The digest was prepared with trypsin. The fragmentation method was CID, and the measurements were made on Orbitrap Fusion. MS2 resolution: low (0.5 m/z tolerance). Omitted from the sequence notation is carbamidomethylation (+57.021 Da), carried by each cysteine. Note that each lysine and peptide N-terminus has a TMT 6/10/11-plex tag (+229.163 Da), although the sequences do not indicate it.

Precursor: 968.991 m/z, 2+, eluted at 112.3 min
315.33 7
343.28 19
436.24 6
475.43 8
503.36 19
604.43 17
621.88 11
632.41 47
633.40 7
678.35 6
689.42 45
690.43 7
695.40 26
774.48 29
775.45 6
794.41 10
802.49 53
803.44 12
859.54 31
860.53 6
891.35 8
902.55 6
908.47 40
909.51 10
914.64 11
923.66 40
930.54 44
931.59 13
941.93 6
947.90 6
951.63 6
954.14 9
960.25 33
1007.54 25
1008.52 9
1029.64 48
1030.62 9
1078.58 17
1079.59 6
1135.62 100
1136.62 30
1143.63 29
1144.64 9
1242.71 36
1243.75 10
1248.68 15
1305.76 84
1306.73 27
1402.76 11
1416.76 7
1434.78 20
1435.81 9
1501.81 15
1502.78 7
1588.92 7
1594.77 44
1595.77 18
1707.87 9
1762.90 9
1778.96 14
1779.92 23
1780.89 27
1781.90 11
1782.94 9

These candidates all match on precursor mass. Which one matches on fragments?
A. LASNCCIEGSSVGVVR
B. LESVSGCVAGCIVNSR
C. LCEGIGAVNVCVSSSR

C
b and y ion matches: 4 for A, 7 for B and 25 for C.

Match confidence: 99%
Annotated peaks: 1135.62 y11 | 1305.76 y13 | 802.49 b5 | 1029.64 b8 | 632.41 b3 | 689.42 b4 | 930.54 b7 | 1594.77 y15 | 908.47 y8 | 1242.71 b10 | 960.25 parent-H2O 2+ | 859.54 b6 | 1136.62 y11 13C | 1143.63 b9 | 774.48 a5 | 1306.73 y13 13C | 695.40 y6 | 1007.54 y9 | 1434.78 y14 | 503.36 b2 | 343.28 b1 | 1595.77 y15 13C | 1078.58 y10 | 604.43 a3 | 1501.81 b12 | 1248.68 y12 | 931.59 b7 13C | 803.44 b5 13C | 1402.76 b11 | 794.41 y7 | 909.51 y8 13C | 1243.75 b10 13C | 1435.81 y14 13C | 1008.52 y9 13C | 1030.62 b8 13C | 1144.64 b9 13C | 1762.90 b15 | 475.43 a2 | 690.43 b4 13C | 315.33 a1 | 1416.76 y14-H2O | 1588.92 b13 | 633.40 b3 13C | 1502.78 b12 13C | 1079.59 y10 13C | 860.53 b6 13C | 436.24 y4 | 678.35 y6-NH3 | 902.55 a7